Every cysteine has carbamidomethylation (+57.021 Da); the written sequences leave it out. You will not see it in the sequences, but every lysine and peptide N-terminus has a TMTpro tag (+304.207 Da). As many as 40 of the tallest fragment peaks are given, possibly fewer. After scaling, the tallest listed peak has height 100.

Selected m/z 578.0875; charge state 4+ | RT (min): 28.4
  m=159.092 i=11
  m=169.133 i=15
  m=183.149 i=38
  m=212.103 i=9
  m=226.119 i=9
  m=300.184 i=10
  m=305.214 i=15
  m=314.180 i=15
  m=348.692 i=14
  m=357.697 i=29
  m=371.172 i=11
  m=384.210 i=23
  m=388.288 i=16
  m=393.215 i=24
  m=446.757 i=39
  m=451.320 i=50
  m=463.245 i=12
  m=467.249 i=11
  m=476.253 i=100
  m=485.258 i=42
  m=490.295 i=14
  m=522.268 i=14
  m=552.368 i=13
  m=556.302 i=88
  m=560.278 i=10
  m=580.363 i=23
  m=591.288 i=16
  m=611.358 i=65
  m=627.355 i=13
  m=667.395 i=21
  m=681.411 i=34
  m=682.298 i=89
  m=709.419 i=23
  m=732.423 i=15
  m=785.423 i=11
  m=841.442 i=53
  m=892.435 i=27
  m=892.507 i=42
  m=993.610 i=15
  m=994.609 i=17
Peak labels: y1 = 451.320; y2 = 552.368; y3 = 667.395; y5 = 892.507; y5^2 = 446.757; b6^2 = 611.358; b8^2 = 709.419; tag ion = 305.214
Best match: TGDPNKPVPQDTK (0.90)
Elemental formula: C83[13C]21H172N20[15N]6O31
Theoretical neutral mass: 2308.3208 Da
Share of listed intensity explained: 24%
Cleavages seen: 5 of 12
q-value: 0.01
Measured neutral mass: 2308.321 Da
Residues the ladder does not order: T1-K6, P7-V8, P9-Q10

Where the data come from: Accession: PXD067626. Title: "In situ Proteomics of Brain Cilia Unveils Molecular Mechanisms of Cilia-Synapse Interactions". Source organism: Mus musculus. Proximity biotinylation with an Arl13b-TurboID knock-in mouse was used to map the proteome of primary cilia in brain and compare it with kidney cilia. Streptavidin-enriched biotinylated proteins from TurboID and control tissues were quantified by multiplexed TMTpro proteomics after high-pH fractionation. The sample: extract: streptavidin-enriched biotinylated proteins; fraction: fraction 6. The digestion used trypsin. Which fragmentation method? HCD.